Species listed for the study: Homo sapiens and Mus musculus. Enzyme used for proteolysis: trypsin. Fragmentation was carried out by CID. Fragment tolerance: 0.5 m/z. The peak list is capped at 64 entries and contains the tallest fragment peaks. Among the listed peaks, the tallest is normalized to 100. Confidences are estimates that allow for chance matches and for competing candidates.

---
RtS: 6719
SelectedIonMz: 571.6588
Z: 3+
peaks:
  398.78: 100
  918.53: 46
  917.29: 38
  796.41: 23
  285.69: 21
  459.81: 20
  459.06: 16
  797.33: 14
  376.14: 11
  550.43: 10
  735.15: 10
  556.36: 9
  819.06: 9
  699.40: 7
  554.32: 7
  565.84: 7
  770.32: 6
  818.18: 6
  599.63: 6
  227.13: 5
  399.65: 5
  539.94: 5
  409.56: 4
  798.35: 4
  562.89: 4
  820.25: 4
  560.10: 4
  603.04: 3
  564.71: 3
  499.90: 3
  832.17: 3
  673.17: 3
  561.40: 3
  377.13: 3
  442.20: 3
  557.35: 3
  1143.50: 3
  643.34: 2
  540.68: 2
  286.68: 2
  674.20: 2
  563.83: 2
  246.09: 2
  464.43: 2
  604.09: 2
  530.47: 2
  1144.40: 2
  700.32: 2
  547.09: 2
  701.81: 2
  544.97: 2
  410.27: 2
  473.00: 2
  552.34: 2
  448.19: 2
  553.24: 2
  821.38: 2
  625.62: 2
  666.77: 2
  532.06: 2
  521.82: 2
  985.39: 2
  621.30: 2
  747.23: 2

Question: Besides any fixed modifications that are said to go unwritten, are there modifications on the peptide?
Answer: Yes. Modification(s): a TMT 6/10/11-plex tag on the N-terminus and a TMT 6/10/11-plex tag on K12.

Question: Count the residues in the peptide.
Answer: Residues: 12.

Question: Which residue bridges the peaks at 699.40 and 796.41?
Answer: Between the peaks lies a gap of 97.01, matching proline (P), for which the residue mass is 97.05.

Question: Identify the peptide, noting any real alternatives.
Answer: (+229.16)-TPDGFAVPEPPK(+229.16)
ID confidence: near certain, 99%
Also possible: nothing close

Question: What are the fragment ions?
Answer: y3^2+ 285.69, y1 376.14, y1 13C 377.13, y5^2+ 398.78, b6^2+ 409.56, b7^2+ 459.06, y10^2+ 643.34, y4 699.40, y4 13C 700.32, y5 796.41, y5 13C 797.33, b6 818.18, b7 917.29, b9 1143.50, b9 13C 1144.40